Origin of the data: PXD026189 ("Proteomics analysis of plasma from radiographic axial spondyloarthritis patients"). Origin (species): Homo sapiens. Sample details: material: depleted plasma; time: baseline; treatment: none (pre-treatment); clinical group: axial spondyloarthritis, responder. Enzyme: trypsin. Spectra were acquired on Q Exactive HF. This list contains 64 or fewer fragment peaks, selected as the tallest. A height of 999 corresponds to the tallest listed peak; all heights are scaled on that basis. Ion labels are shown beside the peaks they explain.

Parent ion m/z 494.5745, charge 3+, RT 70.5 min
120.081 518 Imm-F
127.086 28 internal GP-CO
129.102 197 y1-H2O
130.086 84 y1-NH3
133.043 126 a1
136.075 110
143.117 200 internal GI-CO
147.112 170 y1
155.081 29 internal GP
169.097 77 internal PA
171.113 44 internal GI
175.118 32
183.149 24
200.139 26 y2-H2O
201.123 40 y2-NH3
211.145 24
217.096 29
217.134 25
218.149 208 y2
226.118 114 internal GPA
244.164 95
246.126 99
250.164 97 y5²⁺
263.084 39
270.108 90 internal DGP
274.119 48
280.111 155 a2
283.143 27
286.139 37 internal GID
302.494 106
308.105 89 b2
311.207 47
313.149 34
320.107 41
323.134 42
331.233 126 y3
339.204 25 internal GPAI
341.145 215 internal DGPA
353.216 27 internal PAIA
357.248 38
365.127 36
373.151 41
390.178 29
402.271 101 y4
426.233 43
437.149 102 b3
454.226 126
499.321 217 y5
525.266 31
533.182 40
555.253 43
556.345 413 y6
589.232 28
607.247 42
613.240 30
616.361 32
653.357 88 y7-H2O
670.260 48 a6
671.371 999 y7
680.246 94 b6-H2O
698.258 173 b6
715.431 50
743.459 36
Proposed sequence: C(+57.02)FEGFGIDGPAIAK
Confidence in the match: 0.99
Mods: carbamidomethylation on C1
Precursor error: -0.3 ppm
Bonds covered: 10 of 13
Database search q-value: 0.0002
Organism: Homo sapiens
Observed mass: 1480.702 Da